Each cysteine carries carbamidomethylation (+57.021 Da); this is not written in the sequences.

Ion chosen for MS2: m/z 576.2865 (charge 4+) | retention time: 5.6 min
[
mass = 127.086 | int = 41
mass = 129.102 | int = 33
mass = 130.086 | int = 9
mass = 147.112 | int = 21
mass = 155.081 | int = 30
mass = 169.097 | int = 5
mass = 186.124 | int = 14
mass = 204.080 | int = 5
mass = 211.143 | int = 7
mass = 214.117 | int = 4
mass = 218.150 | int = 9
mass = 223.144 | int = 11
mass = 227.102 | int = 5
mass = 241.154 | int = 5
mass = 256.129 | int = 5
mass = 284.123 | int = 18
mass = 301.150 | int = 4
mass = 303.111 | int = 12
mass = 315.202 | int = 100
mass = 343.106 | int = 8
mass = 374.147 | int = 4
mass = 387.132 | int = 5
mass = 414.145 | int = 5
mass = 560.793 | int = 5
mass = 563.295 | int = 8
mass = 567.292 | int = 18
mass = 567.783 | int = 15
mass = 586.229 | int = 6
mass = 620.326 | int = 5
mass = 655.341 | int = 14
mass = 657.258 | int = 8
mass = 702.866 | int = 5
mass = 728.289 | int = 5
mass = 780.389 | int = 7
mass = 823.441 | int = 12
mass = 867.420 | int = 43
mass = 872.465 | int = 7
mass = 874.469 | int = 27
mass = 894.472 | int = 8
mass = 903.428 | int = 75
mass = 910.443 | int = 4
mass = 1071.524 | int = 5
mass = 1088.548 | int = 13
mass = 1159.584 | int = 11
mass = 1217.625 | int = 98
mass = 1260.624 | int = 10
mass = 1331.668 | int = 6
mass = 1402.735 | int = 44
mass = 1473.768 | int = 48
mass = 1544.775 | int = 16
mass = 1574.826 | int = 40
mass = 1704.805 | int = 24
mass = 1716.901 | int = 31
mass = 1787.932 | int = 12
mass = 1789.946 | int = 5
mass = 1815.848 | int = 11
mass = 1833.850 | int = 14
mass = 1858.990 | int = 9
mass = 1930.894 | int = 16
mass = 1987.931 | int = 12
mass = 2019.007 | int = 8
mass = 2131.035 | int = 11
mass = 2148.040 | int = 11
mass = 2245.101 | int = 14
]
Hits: {"GPECAAAATAGKPPRPDGPADPAK": 0.99}
Modifications: only the fixed ones
Chemical formula: C97H156N30O33S
Precursor mass error: -0.1 ppm
Explained intensity: 71%
Backbone bonds with an ion: 18 of 23
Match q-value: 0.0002
Stretches of unproven order: G11-K12, P14-R15, P16-D17, P19-D21
What each peak is: a2 127.086; y1-H2O 129.102; y1-NH3 130.086; y1 147.112; b2 155.081; PA internal 169.097; GK internal 186.124; AAA internal 214.117; y2 218.150; PE internal 227.102; a3 256.129; b3 284.123; ATAG internal 301.150; CAA internal 303.111; y3 315.202; CAAA internal 374.147; PEC internal 387.132; y11 2+ 560.793; PPRPD internal 563.295; b6 586.229; y20 3+ 620.326; y7 655.341; y17 2+ 823.441; y9 867.420; y19 2+ 894.472; y12 1217.625; y14 1402.735; y15 1473.768; y16 1574.826; b18 1704.805; y18 1716.901; y19 1787.932; y20 1858.990; b21 1987.931; y21 2019.007; y22-NH3 2131.035; y22 2148.040; y23 2245.101

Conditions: Digestion protease: trypsin. Source instrument: Orbitrap Fusion Lumos.